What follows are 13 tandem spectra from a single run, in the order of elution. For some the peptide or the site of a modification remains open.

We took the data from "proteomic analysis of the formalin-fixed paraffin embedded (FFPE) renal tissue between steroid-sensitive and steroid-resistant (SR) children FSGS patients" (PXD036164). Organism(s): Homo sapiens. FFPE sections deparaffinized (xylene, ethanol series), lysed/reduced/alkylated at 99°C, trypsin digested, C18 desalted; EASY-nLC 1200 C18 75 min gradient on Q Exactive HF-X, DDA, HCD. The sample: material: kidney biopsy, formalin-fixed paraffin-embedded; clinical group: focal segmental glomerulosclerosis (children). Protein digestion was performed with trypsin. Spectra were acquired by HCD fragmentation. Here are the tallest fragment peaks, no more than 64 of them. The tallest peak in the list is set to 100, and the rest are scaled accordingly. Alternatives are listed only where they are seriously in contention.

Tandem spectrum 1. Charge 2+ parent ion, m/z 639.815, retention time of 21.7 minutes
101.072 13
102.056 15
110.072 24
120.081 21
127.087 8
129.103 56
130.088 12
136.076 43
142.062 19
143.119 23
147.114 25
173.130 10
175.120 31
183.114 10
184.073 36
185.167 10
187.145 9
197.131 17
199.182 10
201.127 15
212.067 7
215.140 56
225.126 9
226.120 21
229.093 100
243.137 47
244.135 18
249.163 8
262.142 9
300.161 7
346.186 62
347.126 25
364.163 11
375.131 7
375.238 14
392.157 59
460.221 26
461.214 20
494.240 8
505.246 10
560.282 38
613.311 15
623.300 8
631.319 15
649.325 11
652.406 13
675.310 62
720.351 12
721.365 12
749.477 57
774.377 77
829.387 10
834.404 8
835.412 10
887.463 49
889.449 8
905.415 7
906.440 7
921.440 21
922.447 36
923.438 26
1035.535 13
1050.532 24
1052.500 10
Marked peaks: 175.120 y(1) | 346.186 y(3) | 461.214 y(4) | 560.282 y(5) | 675.310 y(6) | 774.377 y(7) | 887.463 y(8) | 1050.532 y(9) | 229.093 b(2) | 392.157 b(3) | 505.246 b(4) | 212.067 b(2)-NH3 | 375.131 b(3)-NH3 | 364.163 a(3) | 136.076 immonium Y
Likeliest peptide: [Carbamidomethyl]-GNYLVDVDGNR [fair, 65%]

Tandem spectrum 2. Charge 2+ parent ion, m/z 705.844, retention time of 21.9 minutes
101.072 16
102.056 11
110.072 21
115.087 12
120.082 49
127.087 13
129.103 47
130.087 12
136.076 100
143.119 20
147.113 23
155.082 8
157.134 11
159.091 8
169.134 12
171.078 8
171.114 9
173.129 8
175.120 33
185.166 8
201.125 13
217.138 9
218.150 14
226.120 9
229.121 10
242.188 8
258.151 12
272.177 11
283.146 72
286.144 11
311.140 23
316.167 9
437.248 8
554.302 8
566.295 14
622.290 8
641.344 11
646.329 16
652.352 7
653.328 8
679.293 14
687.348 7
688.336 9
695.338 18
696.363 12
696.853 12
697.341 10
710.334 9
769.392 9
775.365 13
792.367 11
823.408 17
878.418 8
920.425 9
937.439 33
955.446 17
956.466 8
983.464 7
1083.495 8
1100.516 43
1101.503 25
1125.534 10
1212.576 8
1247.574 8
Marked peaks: 175.120 y(1) | 679.293 y(5) | 792.367 y(6) | 955.446 y(7) | 1125.534 y(9) | 1212.576 y(10) | 286.144 b(3) | 937.439 y(7)-H2O | 171.114 a(2) | 258.151 a(3) | 697.341 precursor-NH3++ | 136.076 immonium Y
Likeliest peptide: TPSGLYLGTC[Carbamidomethyl]E[Carbamidomethyl]R [fair, 70%]

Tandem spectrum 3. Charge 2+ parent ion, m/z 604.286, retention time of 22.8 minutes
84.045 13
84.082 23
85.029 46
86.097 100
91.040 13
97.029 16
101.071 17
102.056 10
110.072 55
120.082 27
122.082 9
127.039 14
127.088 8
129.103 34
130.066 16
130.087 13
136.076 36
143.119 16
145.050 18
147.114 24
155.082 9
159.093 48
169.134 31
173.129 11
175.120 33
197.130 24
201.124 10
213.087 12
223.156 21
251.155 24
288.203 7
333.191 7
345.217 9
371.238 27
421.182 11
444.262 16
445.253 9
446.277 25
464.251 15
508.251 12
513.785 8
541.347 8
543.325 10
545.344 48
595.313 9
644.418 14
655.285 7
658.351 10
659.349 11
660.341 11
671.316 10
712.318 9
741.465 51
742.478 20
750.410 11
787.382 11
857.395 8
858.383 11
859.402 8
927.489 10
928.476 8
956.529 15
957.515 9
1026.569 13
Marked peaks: 147.114 y(1) | 333.191 y(2) | 787.382 y(6) | 213.087 b(2) | 421.182 b(4) | 655.285 b(6) | 712.318 b(7) | 129.103 y(1)-H2O | 130.087 y(1)-NH3 | 84.082 immonium K-NH3 | 110.072 immonium H | 136.076 immonium Y | 159.093 immonium W
Likeliest peptide: [Formyl]-SPAHYAGYWK [tentative, 45%]; else S[Formyl]PAHYAGYWK [speculative, 10%]
The site of the modification is ambiguous.

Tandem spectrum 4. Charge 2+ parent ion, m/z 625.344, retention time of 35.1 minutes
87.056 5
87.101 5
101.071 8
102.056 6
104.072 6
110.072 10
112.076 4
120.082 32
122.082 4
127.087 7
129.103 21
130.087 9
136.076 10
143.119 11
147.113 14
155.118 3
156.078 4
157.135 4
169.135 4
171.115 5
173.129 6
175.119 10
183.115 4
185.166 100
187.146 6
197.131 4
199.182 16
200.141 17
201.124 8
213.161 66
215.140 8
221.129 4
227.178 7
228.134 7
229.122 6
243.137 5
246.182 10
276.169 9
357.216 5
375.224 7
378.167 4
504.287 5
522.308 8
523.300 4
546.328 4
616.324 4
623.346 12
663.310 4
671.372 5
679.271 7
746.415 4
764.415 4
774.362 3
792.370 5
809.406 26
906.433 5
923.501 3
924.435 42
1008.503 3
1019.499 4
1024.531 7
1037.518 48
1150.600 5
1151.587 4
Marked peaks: 147.113 y(1) | 246.182 y(2) | 375.224 y(3) | 623.346 y(5) | 809.406 y(7) | 924.435 y(8) | 1037.518 y(9) | 1150.600 y(10) | 213.161 b(2) | 129.103 y(1)-H2O | 130.087 y(1)-NH3 | 357.216 y(3)-H2O | 504.287 y(4)-H2O | 906.433 y(8)-H2O | 1019.499 y(9)-H2O | 185.166 a(2) | 199.182 internal LL-CO | 227.178 internal LL | 378.167 internal ETF | 102.056 immonium E | 120.082 immonium F
Likeliest peptide: VLLDGETFEVK [firm, 99%]

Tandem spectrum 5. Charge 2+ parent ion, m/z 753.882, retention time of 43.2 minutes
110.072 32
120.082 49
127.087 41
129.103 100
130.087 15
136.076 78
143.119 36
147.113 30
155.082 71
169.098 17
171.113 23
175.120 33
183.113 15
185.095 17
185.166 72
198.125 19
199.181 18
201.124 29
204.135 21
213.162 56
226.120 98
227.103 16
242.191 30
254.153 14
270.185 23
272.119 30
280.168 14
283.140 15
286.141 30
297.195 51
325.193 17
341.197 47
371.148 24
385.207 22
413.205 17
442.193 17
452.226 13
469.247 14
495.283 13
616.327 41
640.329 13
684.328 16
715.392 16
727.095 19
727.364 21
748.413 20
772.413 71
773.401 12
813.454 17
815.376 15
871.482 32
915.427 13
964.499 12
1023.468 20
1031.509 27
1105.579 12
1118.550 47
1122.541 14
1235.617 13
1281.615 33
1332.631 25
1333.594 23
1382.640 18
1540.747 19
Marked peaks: 175.120 y(1) | 1023.468 y(8) | 1122.541 y(9) | 1235.617 y(10) | 272.119 b(2) | 385.207 b(3) | 1332.631 b(11) | 129.103 a(1) | 120.082 immonium F
Likeliest peptide: [Carbamidomethyl]-VDLVDENFTELR [speculative, 25%]; else VD[Carbamidomethyl]LVDENFTELR [speculative, 5%]
The site of the modification is ambiguous.

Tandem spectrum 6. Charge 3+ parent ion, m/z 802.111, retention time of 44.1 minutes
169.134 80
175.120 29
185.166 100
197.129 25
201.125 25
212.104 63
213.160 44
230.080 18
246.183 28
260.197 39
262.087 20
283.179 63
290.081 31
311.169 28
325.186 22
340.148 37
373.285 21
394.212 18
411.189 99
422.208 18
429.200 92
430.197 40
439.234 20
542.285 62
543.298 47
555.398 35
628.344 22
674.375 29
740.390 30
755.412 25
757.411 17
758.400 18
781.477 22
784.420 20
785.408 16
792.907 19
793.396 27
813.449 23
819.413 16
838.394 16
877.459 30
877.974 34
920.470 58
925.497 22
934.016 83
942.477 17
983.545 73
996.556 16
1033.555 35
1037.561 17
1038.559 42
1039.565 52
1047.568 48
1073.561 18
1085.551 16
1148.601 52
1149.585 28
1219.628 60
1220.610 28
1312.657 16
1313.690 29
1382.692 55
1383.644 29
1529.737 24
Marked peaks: 246.183 y(2) | 781.477 y(7) | 996.556 y(9) | 877.459 y(15)++ | 934.016 y(16)++ | 983.545 y(17)++ | 1047.568 y(18)++ | 212.104 b(3) | 311.169 b(4) | 439.234 b(5) | 925.497 y(16)-NH3++ | 1038.559 y(18)-H2O++ | 422.208 b(5)-NH3 | 283.179 a(4) | 325.186 internal PVQ
Likeliest peptide: GGPVQVLEDEELK[Methyl]SQPEPLVVK [speculative, 15%]; else GGPVQVLEDEE[Methyl]LKSQPEPLVVK [speculative, 5%]; else GGPVQVLE[Methyl]DEELKSQPEPLVVK [speculative, 5%]; else GGPVQVLEDE[Methyl]ELKSQPEPLVVK [speculative, 5%]
The site of the modification is ambiguous.

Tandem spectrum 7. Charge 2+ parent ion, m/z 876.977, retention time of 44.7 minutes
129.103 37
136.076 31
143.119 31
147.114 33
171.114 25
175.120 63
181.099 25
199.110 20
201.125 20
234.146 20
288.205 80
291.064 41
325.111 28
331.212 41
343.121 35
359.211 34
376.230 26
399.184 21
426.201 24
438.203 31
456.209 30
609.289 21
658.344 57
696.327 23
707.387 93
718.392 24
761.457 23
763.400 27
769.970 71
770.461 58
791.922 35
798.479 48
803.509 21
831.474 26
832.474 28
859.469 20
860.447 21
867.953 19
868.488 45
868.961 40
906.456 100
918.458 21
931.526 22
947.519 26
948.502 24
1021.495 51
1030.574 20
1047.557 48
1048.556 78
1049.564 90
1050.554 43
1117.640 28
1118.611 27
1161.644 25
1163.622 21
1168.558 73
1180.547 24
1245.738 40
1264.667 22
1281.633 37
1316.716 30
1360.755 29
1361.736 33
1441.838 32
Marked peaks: 175.120 y(1) | 331.212 y(3) | 931.526 y(8) | 1117.640 y(10) | 718.392 y(13)++ | 791.922 y(14)++ | 171.114 b(2) | 906.456 b(9)-NH3 | 1161.644 b(11)-NH3 | 143.119 a(2) | 867.953 precursor-H2O++
Likeliest peptide: GIFNGFSVTLK[Methyl]EDGVR [tentative, 45%]; else GIFNGFSVTLKE[Methyl]DGVR [speculative, 15%]; else GIFNGFSVTLKED[Methyl]GVR [speculative, 10%]
The site of the modification is ambiguous.

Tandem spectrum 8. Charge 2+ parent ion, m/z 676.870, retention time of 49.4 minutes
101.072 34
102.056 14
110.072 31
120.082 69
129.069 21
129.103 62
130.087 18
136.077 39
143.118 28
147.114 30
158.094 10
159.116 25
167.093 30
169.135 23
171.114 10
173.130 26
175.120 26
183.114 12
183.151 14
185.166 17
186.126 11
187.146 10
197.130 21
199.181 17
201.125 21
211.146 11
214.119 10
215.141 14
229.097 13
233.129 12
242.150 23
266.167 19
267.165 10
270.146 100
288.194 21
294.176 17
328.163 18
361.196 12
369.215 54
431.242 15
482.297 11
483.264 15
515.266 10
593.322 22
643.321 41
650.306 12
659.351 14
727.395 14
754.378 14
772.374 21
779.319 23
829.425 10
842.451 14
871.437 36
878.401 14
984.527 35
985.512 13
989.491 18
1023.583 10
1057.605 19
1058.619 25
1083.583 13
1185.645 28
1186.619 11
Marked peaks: 147.114 y(1) | 431.242 y(3) | 643.321 y(5) | 772.374 y(6) | 871.437 y(7) | 984.527 y(8) | 1083.583 y(9) | 270.146 b(2) | 369.215 b(3) | 482.297 b(4) | 129.103 y(1)-H2O | 130.087 y(1)-NH3 | 242.150 a(2) | 101.072 immonium Q | 102.056 immonium E | 110.072 immonium H | 120.082 immonium F
Likeliest peptide: [Formyl]-IQVLVEPDHFK [good, 90%]

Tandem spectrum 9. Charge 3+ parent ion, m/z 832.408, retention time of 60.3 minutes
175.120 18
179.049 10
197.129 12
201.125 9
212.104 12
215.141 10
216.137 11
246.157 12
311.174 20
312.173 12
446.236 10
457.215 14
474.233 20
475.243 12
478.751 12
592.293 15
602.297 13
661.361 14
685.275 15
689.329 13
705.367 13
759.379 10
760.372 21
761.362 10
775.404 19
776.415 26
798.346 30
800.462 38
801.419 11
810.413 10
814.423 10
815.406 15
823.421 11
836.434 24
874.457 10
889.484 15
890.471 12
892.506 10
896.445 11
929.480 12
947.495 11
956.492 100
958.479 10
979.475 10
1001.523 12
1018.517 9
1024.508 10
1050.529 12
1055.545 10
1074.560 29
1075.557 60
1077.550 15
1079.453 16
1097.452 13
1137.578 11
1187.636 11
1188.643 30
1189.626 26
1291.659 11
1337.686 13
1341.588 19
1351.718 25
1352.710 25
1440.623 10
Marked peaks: 175.120 y(1) | 246.157 y(2) | 602.297 y(6) | 689.329 y(7) | 760.372 y(8) | 956.492 y(10) | 478.751 y(10)++ | 1055.545 y(11) | 685.275 b(5) | 798.346 b(6) | 1097.452 b(9) | 1341.588 b(11) | 1440.623 b(12) | 1137.578 y(12)-NH3 | 1079.453 b(9)-H2O | 761.362 b(13)-H2O++
Likeliest peptide: [Formyl]-FNEEHIPDSPFVVPVASPSGDAR [speculative, 35%]

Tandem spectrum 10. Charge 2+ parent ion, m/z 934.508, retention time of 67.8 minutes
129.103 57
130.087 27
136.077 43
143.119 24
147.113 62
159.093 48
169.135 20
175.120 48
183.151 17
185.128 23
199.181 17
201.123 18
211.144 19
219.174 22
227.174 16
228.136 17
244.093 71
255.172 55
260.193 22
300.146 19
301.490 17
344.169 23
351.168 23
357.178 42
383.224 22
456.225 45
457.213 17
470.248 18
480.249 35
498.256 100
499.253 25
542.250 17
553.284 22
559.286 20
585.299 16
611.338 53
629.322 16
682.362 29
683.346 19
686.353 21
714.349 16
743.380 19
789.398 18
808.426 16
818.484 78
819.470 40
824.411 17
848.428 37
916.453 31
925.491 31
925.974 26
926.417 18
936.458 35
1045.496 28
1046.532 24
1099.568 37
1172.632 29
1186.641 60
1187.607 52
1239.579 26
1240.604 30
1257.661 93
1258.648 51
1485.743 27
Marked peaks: 147.113 y(1) | 260.193 y(2) | 818.484 y(7) | 1099.568 y(10) | 1186.641 y(11) | 1257.661 y(12) | 629.322 y(12)++ | 1485.743 y(14) | 743.380 y(14)++ | 255.172 b(2) | 383.224 b(3) | 498.256 b(4) | 611.338 b(5) | 129.103 y(1)-H2O | 130.087 y(1)-NH3 | 585.299 y(11)-NH3++ | 480.249 b(4)-H2O | 808.426 b(8)-H2O | 227.174 a(2) | 925.491 precursor-H2O++ | 925.974 precursor-NH3++ | 357.178 internal LQD | 559.286 internal PFSQV
Likeliest peptide: [Formyl]-ILQDIASGSHPFSQVLK [good, 90%]

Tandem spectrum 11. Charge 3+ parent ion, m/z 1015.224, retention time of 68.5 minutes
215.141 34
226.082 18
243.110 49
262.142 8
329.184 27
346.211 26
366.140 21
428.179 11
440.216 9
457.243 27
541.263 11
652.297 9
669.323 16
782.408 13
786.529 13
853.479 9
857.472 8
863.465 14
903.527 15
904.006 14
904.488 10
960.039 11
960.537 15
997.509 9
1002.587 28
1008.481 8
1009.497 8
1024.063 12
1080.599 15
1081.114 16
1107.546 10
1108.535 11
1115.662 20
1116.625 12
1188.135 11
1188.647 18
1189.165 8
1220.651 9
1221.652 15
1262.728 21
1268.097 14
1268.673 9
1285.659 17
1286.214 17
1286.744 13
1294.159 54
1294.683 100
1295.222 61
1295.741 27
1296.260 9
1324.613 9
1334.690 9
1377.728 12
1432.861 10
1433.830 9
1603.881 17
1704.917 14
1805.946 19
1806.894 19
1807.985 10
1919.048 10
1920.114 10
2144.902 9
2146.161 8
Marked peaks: 262.142 y(2) | 1002.587 y(9) | 1115.662 y(10) | 1262.728 y(11) | 1432.861 y(13) | 1603.881 y(15) | 1919.048 y(18) | 960.039 y(18)++ | 1024.063 y(19)++ | 1080.599 y(20)++ | 215.141 b(2) | 329.184 b(3) | 457.243 b(4) | 669.323 b(6) | 997.509 b(9) | 1285.659 b(24)++ | 440.216 b(4)-NH3 | 652.297 b(6)-NH3 | 1107.546 b(10)-H2O | 1108.535 b(10)-NH3 | 1220.651 b(11)-H2O | 428.179 internal QPDS | 541.263 internal PDSQL | 960.537 y(18)++ 13C
Likeliest peptide: TLNQPDSQLQLTTGNGLFLSEGLK[Methyl]LVDK [tentative, 60%]; else TLNQPDSQLQLTTGNGLFLSE[Methyl]GLKLVDK [speculative, 25%]
The site of the modification is ambiguous.

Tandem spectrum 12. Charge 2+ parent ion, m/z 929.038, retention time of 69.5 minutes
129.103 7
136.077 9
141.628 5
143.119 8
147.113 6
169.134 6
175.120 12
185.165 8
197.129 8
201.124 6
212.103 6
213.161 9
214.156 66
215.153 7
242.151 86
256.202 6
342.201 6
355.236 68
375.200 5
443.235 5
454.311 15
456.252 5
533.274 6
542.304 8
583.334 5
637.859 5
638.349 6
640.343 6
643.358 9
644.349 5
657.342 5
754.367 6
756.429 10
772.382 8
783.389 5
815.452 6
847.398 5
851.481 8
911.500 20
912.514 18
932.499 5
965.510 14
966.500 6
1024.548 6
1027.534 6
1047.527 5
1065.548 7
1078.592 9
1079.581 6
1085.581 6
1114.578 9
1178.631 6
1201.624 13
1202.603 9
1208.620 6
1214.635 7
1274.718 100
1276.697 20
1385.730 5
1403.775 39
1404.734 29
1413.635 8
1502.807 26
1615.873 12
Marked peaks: 175.120 y(1) | 375.200 y(3) | 965.510 y(8) | 1078.592 y(9) | 1274.718 y(11) | 637.859 y(11)++ | 1403.775 y(12) | 242.151 b(2) | 355.236 b(3) | 454.311 b(4) | 1385.730 y(12)-H2O | 214.156 a(2) | 169.134 internal PV-CO | 185.165 internal LV-CO | 197.129 internal PV | 213.161 internal LV | 342.201 internal LVE | 136.077 immonium Y
Likeliest peptide: [Carbamidomethyl]-ALLVEPVINSYLLAER [fair, 70%]

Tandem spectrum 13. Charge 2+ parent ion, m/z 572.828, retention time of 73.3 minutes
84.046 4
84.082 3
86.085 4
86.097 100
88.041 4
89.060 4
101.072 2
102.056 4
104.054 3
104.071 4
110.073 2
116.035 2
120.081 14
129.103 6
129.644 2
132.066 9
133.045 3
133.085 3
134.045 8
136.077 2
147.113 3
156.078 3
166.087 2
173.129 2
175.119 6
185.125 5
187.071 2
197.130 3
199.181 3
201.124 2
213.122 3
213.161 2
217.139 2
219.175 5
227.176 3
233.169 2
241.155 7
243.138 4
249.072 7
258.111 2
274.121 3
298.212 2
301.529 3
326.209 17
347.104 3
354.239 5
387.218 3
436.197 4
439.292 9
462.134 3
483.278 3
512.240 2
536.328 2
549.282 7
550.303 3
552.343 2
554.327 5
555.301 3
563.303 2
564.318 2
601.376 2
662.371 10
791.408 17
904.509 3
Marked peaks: 175.119 y(1) | 436.197 y(3) | 549.282 y(4) | 662.371 y(5) | 791.408 y(6) | 241.155 b(2) | 354.239 b(3) | 483.278 b(4) | 213.161 a(2) | 199.181 internal LI-CO | 227.176 internal LI | 274.121 internal LC[Carbamidomethyl] | 84.046 immonium E-H2O | 86.097 immonium L/I | 102.056 immonium E | 133.045 immonium C(cam)
Likeliest peptide: [Formyl]-VLIEILC[Carbamidomethyl]TR [good, 90%]